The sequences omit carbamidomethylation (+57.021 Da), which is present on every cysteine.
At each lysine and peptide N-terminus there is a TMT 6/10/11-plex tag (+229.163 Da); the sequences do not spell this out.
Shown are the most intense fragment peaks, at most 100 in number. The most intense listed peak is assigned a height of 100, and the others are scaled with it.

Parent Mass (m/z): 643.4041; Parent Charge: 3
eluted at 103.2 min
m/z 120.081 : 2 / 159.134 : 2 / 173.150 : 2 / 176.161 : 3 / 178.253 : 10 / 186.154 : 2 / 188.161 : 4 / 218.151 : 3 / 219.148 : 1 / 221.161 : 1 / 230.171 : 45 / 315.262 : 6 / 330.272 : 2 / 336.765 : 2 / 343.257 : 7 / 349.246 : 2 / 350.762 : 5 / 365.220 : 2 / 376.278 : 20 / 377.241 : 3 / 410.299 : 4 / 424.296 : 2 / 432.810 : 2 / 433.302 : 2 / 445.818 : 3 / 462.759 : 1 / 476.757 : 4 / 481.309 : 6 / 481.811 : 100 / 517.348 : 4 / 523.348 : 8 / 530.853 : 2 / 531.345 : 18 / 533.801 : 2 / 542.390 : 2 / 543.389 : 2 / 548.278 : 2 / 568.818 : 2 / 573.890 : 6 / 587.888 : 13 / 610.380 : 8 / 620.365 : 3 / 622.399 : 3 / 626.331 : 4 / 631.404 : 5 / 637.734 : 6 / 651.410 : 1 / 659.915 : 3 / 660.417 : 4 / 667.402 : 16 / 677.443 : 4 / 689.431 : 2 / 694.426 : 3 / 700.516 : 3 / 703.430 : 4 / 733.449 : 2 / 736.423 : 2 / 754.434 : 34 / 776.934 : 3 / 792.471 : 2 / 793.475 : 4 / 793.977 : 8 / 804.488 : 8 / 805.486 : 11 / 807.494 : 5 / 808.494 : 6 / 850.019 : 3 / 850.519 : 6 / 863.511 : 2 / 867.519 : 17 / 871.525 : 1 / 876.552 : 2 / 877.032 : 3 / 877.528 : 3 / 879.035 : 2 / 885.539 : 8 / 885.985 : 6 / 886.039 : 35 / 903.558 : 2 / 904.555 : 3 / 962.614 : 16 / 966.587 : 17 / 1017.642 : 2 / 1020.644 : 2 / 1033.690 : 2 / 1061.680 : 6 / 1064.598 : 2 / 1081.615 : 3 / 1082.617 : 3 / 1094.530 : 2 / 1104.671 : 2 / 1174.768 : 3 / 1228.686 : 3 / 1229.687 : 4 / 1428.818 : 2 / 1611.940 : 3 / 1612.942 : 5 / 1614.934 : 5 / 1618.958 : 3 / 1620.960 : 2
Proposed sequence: IKFDVLSGSFK
ID confidence: very high, 99%
Next best: nothing close
Modifications: only the fixed ones | Elemental formula: C83[13C]12H153N16[15N]3O22 | Monoisotopic mass: 1927.1751 Da | Bonds covered: 10 of 10 | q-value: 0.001 | Protein match: CoA-substrate-specific enzyme activase (Dhaf_2933, B8FYN3) | Residues: 1265-1275 | Species: Desulfitobacterium hafniense | Neutral mass: 1927.190 Da | Order not shown by the fragments: none
Labelled peaks:
- b(4)^2, 481.811
- whole tag, 230.171
- y(5), 754.434
- y(1), 376.278
- b(5)^2, 531.345
- y(6), 867.519
- y(7), 966.587
- b(4), 962.614
- y(4), 667.402
- b(6)^2, 587.888
- y(2), 523.348
- y(3), 610.380
- b(1), 343.257
- b(5), 1061.680
- a(1), 315.262
- b(7)^2, 631.404
- b(2)^2, 350.762
- y(9) M+1, 1229.687
- b(8)^2 M+1, 660.417
- b(9)^2, 703.430
- y(10)^2, 793.475
- y(9), 1228.686
- int KFD, 620.365
- y(8) M+1, 1082.617
- b(2), 700.516
- b(9)-H2O^2, 694.426
- b(8)^2, 659.915
- y(8), 1081.615
- b(7)-H2O^2, 622.399
- b(6), 1174.768
- y(5)-H2O, 736.423
- b(3)^2, 424.296
- imm F, 120.081
- y(8)-NH3, 1064.598
- a(5), 1033.690

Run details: The biological source of the sample is Desulfitobacterium hafniense DCB-2. Cell pellets sonicated, SDS-solubilised, FASP digestion with Lys-C/trypsin, TMT10plex labelling, pooled, OFF-Gel fractionation into 12 fractions; nano RP C18 LC on Orbitrap Fusion Lumos, top-speed DDA with HCD. Cleaved with trypsin. Spectra were acquired by HCD fragmentation; the instrument was Orbitrap Fusion Lumos.